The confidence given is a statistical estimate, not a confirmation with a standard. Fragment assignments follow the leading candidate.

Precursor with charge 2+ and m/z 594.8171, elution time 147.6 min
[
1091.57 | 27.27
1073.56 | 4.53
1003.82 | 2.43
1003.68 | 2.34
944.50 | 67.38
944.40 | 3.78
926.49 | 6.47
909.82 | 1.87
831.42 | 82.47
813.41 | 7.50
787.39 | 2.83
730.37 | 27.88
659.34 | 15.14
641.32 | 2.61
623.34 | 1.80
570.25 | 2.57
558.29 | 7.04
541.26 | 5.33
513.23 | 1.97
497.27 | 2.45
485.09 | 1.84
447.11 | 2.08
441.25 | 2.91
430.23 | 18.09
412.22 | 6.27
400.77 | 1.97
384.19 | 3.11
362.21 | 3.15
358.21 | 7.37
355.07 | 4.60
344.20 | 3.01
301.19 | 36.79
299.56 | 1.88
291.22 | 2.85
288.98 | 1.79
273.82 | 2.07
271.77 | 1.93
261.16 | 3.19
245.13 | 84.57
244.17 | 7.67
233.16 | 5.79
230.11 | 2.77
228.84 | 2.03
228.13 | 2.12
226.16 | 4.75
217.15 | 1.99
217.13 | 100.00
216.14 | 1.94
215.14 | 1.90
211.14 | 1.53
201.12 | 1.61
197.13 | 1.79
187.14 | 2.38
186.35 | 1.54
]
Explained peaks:
- a2+, 217.13
- b2+, 245.13
- y8+, 831.42
- y9+, 944.50
- y3+, 301.19
- y7+, 730.37
- y10+, 1091.57
- y4+, 430.23
- y6+, 659.34
- y2+, 244.17
- y8-H2O+, 813.41
- b3+, 358.21
- y5+, 558.29
- y9-H2O+, 926.49
- y4-H2O+, 412.22
- int FI-CO, 233.16
- y5-NH3+, 541.26
- y2-H2O+, 226.16
- y10-H2O+, 1073.56
- int FI, 261.16
- int FIT, 362.21
- int FIT-H2O, 344.20
- b4-H2O+, 441.25
- int TQ, 230.11
- y6-H2O+, 641.32
- int IT-CO, 187.14
- int IT, 215.14
- int IT-H2O, 197.13
Interpretation: PFITATQEGPK, probability 99%
Molecular formula: C54H85N13O17; Protein: Chaperone protein DnaK (dnaK, Q8KEP3); Peptide ends: one end was not made by the enzyme

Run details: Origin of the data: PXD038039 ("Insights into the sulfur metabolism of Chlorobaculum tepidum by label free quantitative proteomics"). organism=Chlorobaculum tepidum TLS. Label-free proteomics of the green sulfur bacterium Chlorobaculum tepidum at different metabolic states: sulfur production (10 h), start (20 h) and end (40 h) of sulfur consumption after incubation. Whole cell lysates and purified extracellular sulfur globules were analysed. Recorded for this sample: material: whole cell lysate; time: 40 hours post incubation. The peptides come from proteins digested with trypsin. MS2 fragmentation method: HCD.